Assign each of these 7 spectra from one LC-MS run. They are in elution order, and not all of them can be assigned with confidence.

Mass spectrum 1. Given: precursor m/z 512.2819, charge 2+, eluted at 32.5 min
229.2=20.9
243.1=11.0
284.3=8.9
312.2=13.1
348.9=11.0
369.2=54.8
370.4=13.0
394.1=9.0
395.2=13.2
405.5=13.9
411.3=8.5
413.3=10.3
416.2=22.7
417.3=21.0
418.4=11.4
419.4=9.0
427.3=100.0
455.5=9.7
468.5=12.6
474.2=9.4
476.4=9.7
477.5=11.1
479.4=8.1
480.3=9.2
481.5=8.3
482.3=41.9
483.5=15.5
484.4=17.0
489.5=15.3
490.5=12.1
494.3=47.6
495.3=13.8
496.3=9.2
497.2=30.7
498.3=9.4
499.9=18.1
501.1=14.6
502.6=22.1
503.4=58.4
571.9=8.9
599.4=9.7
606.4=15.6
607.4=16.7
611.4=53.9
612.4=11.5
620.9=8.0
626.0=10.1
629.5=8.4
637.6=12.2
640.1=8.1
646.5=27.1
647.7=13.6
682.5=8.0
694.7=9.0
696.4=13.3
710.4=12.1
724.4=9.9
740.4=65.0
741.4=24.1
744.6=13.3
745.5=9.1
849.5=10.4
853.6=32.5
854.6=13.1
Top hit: GLLEELGHR
Assignment confidence: confident
Stretches of unproven order: G1-L2
Interpreted peaks:
229.2=20.9 none
243.1=11.0 none
284.3=8.9 b3
312.2=13.1 y2
348.9=11.0 none
369.2=54.8 y3
370.4=13.0 y3 iso1
394.1=9.0 none
395.2=13.2 none
405.5=13.9 none
411.3=8.5 none
413.3=10.3 b4
416.2=22.7 none
417.3=21.0 none
418.4=11.4 none
419.4=9.0 none
427.3=100.0 y7²⁺
455.5=9.7 none
468.5=12.6 none
474.2=9.4 none
476.4=9.7 none
477.5=11.1 none
479.4=8.1 none
480.3=9.2 none
481.5=8.3 none
482.3=41.9 y4
483.5=15.5 y4 iso1
484.4=17.0 none
489.5=15.3 none
490.5=12.1 none
494.3=47.6 none
495.3=13.8 none
496.3=9.2 none
497.2=30.7 none
498.3=9.4 none
499.9=18.1 none
501.1=14.6 none
502.6=22.1 none
503.4=58.4 p-H2O²⁺
571.9=8.9 none
599.4=9.7 none
606.4=15.6 none
607.4=16.7 none
611.4=53.9 y5
612.4=11.5 y5 iso1
620.9=8.0 none
626.0=10.1 none
629.5=8.4 none
637.6=12.2 none
640.1=8.1 none
646.5=27.1 none
647.7=13.6 none
682.5=8.0 none
694.7=9.0 none
696.4=13.3 none
710.4=12.1 none
724.4=9.9 none
740.4=65.0 y6
741.4=24.1 y6 iso1
744.6=13.3 none
745.5=9.1 none
849.5=10.4 b8
853.6=32.5 y7
854.6=13.1 y7 iso1

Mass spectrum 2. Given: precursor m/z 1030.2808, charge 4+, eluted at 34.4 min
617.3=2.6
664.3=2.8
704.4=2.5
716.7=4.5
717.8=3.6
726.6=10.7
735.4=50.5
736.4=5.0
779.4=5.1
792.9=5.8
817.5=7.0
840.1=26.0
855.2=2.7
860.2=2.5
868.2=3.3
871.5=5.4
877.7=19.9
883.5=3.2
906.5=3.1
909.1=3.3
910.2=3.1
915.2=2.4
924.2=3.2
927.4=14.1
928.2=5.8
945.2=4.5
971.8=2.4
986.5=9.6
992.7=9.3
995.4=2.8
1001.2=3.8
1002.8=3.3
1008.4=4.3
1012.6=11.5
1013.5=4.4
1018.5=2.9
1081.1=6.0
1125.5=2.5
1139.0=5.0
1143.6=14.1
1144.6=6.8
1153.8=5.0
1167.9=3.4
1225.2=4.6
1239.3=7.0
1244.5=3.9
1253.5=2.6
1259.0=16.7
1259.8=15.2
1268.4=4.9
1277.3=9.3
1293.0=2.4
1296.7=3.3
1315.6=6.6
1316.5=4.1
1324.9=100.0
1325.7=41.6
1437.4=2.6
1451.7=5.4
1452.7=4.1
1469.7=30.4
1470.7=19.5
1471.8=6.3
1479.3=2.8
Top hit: NKIEPQAPVDKDLYELPPEEAASIPQTPTQLSDVIDR at M+1
Assignment confidence: likely
Other contenders: N[Deamidated]KIEPQAPVDKDLYELPPEEAASIPQTPTQLSDVIDR, unlikely; NKIEPQ[Deamidated]APVDKDLYELPPEEAASIPQTPTQLSDVIDR, unlikely
Interpreted peaks, assuming the first:
617.3=2.6 y5
664.3=2.8 none
704.4=2.5 y6
716.7=4.5 none
717.8=3.6 none
726.6=10.7 b19³⁺ or y13-H2O²⁺
735.4=50.5 y13²⁺
736.4=5.0 none
779.4=5.1 none
792.9=5.8 none
817.5=7.0 y7
840.1=26.0 b23-H2O³⁺ or b23-NH3³⁺
855.2=2.7 none
860.2=2.5 none
868.2=3.3 none
871.5=5.4 none
877.7=19.9 none
883.5=3.2 none
906.5=3.1 none
909.1=3.3 none
910.2=3.1 none
915.2=2.4 none
924.2=3.2 none
927.4=14.1 b16²⁺ or y8-H2O
928.2=5.8 none
945.2=4.5 none
971.8=2.4 none
986.5=9.6 b27-H2O³⁺ or b27-NH3³⁺
992.7=9.3 none
995.4=2.8 none
1001.2=3.8 none
1002.8=3.3 none
1008.4=4.3 none
1012.6=11.5 none
1013.5=4.4 none
1018.5=2.9 none
1081.1=6.0 none
1125.5=2.5 y10-H2O
1139.0=5.0 none
1143.6=14.1 y10
1144.6=6.8 y10 iso1
1153.8=5.0 b20²⁺
1167.9=3.4 none
1225.2=4.6 none
1239.3=7.0 none
1244.5=3.9 none
1253.5=2.6 none
1259.0=16.7 b23-H2O²⁺
1259.8=15.2 none
1268.4=4.9 none
1277.3=9.3 none
1293.0=2.4 none
1296.7=3.3 none
1315.6=6.6 none
1316.5=4.1 none
1324.9=100.0 b24²⁺
1325.7=41.6 none
1437.4=2.6 b26²⁺
1451.7=5.4 y13-H2O
1452.7=4.1 none
1469.7=30.4 y13
1470.7=19.5 y13 iso1
1471.8=6.3 none
1479.3=2.8 none

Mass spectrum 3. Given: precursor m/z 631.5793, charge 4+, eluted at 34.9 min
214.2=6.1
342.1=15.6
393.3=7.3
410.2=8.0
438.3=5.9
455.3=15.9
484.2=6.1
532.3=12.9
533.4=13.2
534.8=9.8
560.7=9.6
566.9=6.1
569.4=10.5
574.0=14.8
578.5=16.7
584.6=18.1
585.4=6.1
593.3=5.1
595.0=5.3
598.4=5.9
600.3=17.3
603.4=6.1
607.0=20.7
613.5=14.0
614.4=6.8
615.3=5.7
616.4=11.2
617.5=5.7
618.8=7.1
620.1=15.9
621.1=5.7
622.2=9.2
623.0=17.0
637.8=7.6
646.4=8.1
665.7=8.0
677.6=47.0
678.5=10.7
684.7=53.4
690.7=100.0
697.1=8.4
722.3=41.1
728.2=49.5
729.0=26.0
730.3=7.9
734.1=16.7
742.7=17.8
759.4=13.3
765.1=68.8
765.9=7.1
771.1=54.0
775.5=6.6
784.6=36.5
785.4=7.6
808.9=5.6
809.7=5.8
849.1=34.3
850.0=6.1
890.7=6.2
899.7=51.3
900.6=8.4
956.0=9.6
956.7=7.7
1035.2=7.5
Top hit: VNQIGTLTETLDAVTLAHH[Carbamidomethyl]GGYR
Assignment confidence: possible
Other contenders: VNQIGTLTETLDAVTLAH[Carbamidomethyl]HGGYR, unlikely
The peaks do not settle the modification site.
Interpreted peaks, assuming the first:
214.2=6.1 b2
342.1=15.6 b3
393.3=7.3 none
410.2=8.0 none
438.3=5.9 b4-NH3
455.3=15.9 b4
484.2=6.1 none
532.3=12.9 none
533.4=13.2 none
534.8=9.8 y9²⁺
560.7=9.6 none
566.9=6.1 none
569.4=10.5 none
574.0=14.8 none
578.5=16.7 none
584.6=18.1 y10²⁺
585.4=6.1 none
593.3=5.1 none
595.0=5.3 none
598.4=5.9 none
600.3=17.3 y16³⁺
603.4=6.1 none
607.0=20.7 none
613.5=14.0 b6
614.4=6.8 b6 iso1
615.3=5.7 none
616.4=11.2 none
617.5=5.7 none
618.8=7.1 none
620.1=15.9 y11²⁺
621.1=5.7 none
622.2=9.2 none
623.0=17.0 none
637.8=7.6 none
646.4=8.1 y5
665.7=8.0 none
677.6=47.0 y12²⁺
678.5=10.7 none
684.7=53.4 none
690.7=100.0 y19³⁺
697.1=8.4 none
722.3=41.1 none
728.2=49.5 y20³⁺ or b14²⁺
729.0=26.0 none
730.3=7.9 none
734.1=16.7 y13²⁺
742.7=17.8 none
759.4=13.3 none
765.1=68.8 none
765.9=7.1 none
771.1=54.0 y21³⁺
775.5=6.6 y14-H2O²⁺
784.6=36.5 y14²⁺
785.4=7.6 none
808.9=5.6 none
809.7=5.8 none
849.1=34.3 y15²⁺
850.0=6.1 none
890.7=6.2 none
899.7=51.3 y16²⁺
900.6=8.4 none
956.0=9.6 y17²⁺
956.7=7.7 b9
1035.2=7.5 y19²⁺

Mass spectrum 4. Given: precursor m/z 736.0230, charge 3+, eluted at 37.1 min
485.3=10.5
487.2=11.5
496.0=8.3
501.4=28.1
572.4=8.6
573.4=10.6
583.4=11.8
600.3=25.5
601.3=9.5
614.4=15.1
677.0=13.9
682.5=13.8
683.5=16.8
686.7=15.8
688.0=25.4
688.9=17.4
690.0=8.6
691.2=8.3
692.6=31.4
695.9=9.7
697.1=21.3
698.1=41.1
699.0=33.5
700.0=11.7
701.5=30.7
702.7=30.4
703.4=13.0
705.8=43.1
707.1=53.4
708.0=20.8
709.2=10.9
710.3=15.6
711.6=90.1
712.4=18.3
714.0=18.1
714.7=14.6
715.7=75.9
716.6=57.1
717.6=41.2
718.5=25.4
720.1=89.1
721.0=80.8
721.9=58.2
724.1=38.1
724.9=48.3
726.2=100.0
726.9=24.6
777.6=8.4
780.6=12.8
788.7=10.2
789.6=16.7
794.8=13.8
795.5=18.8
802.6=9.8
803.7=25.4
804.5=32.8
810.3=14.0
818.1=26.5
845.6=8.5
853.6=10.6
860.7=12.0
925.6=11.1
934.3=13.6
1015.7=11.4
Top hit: GGPQFLPLGPSSAGGDTIAAALR, carrying an iron(III) ion in place of three protons (+52.911 Da) at an undetermined site
Assignment confidence: possible
Interpreted peaks:
485.3=10.5 none
487.2=11.5 b5
496.0=8.3 none
501.4=28.1 y5
572.4=8.6 none
573.4=10.6 none
583.4=11.8 none
600.3=25.5 b6
601.3=9.5 b6 iso1
614.4=15.1 y6
677.0=13.9 none
682.5=13.8 none
683.5=16.8 none
686.7=15.8 none
688.0=25.4 none
688.9=17.4 none
690.0=8.6 none
691.2=8.3 none
692.6=31.4 none
695.9=9.7 none
697.1=21.3 none
698.1=41.1 none
699.0=33.5 none
700.0=11.7 none
701.5=30.7 none
702.7=30.4 none
703.4=13.0 none
705.8=43.1 none
707.1=53.4 none
708.0=20.8 none
709.2=10.9 none
710.3=15.6 none
711.6=90.1 none
712.4=18.3 none
714.0=18.1 none
714.7=14.6 none
715.7=75.9 y7
716.6=57.1 none
717.6=41.2 none
718.5=25.4 none
720.1=89.1 none
721.0=80.8 none
721.9=58.2 none
724.1=38.1 none
724.9=48.3 none
726.2=100.0 none
726.9=24.6 none
777.6=8.4 none
780.6=12.8 none
788.7=10.2 none
789.6=16.7 none
794.8=13.8 none
795.5=18.8 none
802.6=9.8 none
803.7=25.4 none
804.5=32.8 none
810.3=14.0 none
818.1=26.5 none
845.6=8.5 none
853.6=10.6 b18²⁺
860.7=12.0 y18²⁺
925.6=11.1 none
934.3=13.6 y19²⁺
1015.7=11.4 none

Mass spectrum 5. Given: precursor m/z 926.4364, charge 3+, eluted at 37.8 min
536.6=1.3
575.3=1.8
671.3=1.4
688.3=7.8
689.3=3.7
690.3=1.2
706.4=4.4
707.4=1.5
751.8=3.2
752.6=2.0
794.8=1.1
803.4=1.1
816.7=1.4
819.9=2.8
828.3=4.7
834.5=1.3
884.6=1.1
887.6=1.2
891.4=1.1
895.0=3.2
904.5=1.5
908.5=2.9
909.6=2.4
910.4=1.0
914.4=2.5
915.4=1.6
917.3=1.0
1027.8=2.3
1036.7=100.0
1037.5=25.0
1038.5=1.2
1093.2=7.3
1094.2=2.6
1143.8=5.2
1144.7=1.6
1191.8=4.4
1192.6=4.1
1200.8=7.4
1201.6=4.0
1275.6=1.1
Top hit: DYVNTIPTELEPWFPGDEDVERR
Assignment confidence: probable
Stretches of unproven order: D1-V3, P7-E11, P12-R23
Interpreted peaks:
536.6=1.3 none
575.3=1.8 none
671.3=1.4 none
688.3=7.8 b6-H2O
689.3=3.7 none
690.3=1.2 none
706.4=4.4 b6
707.4=1.5 b6 iso1
751.8=3.2 y12²⁺
752.6=2.0 none
794.8=1.1 none
803.4=1.1 none
816.7=1.4 none
819.9=2.8 none
828.3=4.7 none
834.5=1.3 none
884.6=1.1 none
887.6=1.2 none
891.4=1.1 none
895.0=3.2 none
904.5=1.5 none
908.5=2.9 none
909.6=2.4 none
910.4=1.0 none
914.4=2.5 none
915.4=1.6 none
917.3=1.0 none
1027.8=2.3 none
1036.7=100.0 y17²⁺
1037.5=25.0 none
1038.5=1.2 none
1093.2=7.3 y18²⁺
1094.2=2.6 none
1143.8=5.2 y19²⁺
1144.7=1.6 none
1191.8=4.4 y20-H2O²⁺
1192.6=4.1 none
1200.8=7.4 y20²⁺
1201.6=4.0 none
1275.6=1.1 none

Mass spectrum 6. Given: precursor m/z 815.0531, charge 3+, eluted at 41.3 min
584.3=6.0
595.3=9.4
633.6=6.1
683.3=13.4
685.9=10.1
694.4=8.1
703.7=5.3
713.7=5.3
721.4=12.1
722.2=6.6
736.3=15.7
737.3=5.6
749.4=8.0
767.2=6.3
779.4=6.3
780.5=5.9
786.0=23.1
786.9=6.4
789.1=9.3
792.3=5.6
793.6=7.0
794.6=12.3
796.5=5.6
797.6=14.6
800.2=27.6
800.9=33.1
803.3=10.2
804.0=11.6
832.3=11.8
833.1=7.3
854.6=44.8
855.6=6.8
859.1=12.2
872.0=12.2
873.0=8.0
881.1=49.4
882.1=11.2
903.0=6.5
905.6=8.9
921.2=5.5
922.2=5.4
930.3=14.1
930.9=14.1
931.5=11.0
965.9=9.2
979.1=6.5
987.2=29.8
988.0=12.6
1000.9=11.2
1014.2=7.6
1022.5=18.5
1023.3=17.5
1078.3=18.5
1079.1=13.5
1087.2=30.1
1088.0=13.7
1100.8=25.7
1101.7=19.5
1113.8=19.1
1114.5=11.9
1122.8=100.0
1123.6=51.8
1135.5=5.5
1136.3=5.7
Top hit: AQAEALVPQLLAFGATDVYAADR with an iron(III) ion in place of three protons (+52.911 Da) (unlocalised)
Assignment confidence: possible
Interpreted peaks:
584.3=6.0 b6
595.3=9.4 y5
633.6=6.1 none
683.3=13.4 b7
685.9=10.1 none
694.4=8.1 y6
703.7=5.3 none
713.7=5.3 none
721.4=12.1 none
722.2=6.6 none
736.3=15.7 none
737.3=5.6 none
749.4=8.0 none
767.2=6.3 none
779.4=6.3 none
780.5=5.9 none
786.0=23.1 none
786.9=6.4 none
789.1=9.3 none
792.3=5.6 none
793.6=7.0 none
794.6=12.3 none
796.5=5.6 none
797.6=14.6 none
800.2=27.6 none
800.9=33.1 none
803.3=10.2 none
804.0=11.6 none
832.3=11.8 y15²⁺
833.1=7.3 none
854.6=44.8 none
855.6=6.8 none
859.1=12.2 none
872.0=12.2 none
873.0=8.0 none
881.1=49.4 y16²⁺
882.1=11.2 none
903.0=6.5 none
905.6=8.9 none
921.2=5.5 none
922.2=5.4 none
930.3=14.1 y17²⁺
930.9=14.1 none
931.5=11.0 none
965.9=9.2 none
979.1=6.5 none
987.2=29.8 y18²⁺
988.0=12.6 none
1000.9=11.2 none
1014.2=7.6 none
1022.5=18.5 y19²⁺
1023.3=17.5 none
1078.3=18.5 none
1079.1=13.5 none
1087.2=30.1 y20²⁺
1088.0=13.7 none
1100.8=25.7 none
1101.7=19.5 none
1113.8=19.1 none
1114.5=11.9 none
1122.8=100.0 y21²⁺
1123.6=51.8 none
1135.5=5.5 none
1136.3=5.7 none

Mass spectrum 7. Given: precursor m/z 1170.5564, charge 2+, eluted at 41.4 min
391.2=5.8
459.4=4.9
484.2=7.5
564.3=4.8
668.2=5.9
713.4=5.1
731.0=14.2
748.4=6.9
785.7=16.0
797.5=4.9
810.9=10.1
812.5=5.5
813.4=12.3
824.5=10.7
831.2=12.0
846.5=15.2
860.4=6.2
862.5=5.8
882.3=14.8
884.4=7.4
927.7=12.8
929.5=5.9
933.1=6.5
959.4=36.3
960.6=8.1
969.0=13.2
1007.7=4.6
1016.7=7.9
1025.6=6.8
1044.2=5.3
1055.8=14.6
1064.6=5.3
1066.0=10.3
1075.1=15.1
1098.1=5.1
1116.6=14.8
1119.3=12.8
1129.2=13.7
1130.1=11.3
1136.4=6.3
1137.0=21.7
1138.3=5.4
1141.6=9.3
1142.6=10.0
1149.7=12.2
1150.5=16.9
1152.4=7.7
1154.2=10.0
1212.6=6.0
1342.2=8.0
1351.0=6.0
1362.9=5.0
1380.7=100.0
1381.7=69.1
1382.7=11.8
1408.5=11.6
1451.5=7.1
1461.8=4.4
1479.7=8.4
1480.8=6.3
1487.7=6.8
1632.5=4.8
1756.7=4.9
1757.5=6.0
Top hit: EIEVLEFVPAADVDPMM[Oxidation]FDR at M+1
Assignment confidence: possible
Other contenders: EIEVLEFVPAADVDPM[Oxidation]MFDR at M+1, possible
The peaks do not settle the modification site.
Interpreted peaks, assuming the first:
391.2=5.8 none
459.4=4.9 none
484.2=7.5 none
564.3=4.8 none
668.2=5.9 none
713.4=5.1 b6
731.0=14.2 none
748.4=6.9 none
785.7=16.0 none
797.5=4.9 none
810.9=10.1 none
812.5=5.5 y6
813.4=12.3 none
824.5=10.7 none
831.2=12.0 none
846.5=15.2 none
860.4=6.2 b7
862.5=5.8 none
882.3=14.8 none
884.4=7.4 none
927.7=12.8 y7
929.5=5.9 none
933.1=6.5 none
959.4=36.3 b8
960.6=8.1 b8 iso1
969.0=13.2 none
1007.7=4.6 none
1016.7=7.9 none
1025.6=6.8 none
1044.2=5.3 none
1055.8=14.6 none
1064.6=5.3 none
1066.0=10.3 none
1075.1=15.1 none
1098.1=5.1 none
1116.6=14.8 none
1119.3=12.8 none
1129.2=13.7 none
1130.1=11.3 none
1136.4=6.3 none
1137.0=21.7 none
1138.3=5.4 none
1141.6=9.3 y9
1142.6=10.0 none
1149.7=12.2 none
1150.5=16.9 none
1152.4=7.7 none
1154.2=10.0 none
1212.6=6.0 y10
1342.2=8.0 none
1351.0=6.0 none
1362.9=5.0 y12-H2O
1380.7=100.0 y12
1381.7=69.1 y12 iso1
1382.7=11.8 none
1408.5=11.6 none
1451.5=7.1 none
1461.8=4.4 y13-H2O
1479.7=8.4 y13
1480.8=6.3 y13 iso1
1487.7=6.8 none
1632.5=4.8 none
1756.7=4.9 none
1757.5=6.0 none

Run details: The specimen is from Mycobacterium tuberculosis variant bovis BCG. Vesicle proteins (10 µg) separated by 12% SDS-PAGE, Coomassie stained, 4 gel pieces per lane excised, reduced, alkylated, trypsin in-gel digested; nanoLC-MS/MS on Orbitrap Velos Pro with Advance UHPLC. Conditions of this sample: strain: BCG; material: membrane vesicles; extract: SDS-PAGE in-gel tryptic digest. The protease used was trypsin. The instrument in this experiment was LTQ Orbitrap Velos Pro. Fragments were measured at unit resolution, so match them within 0.5 m/z.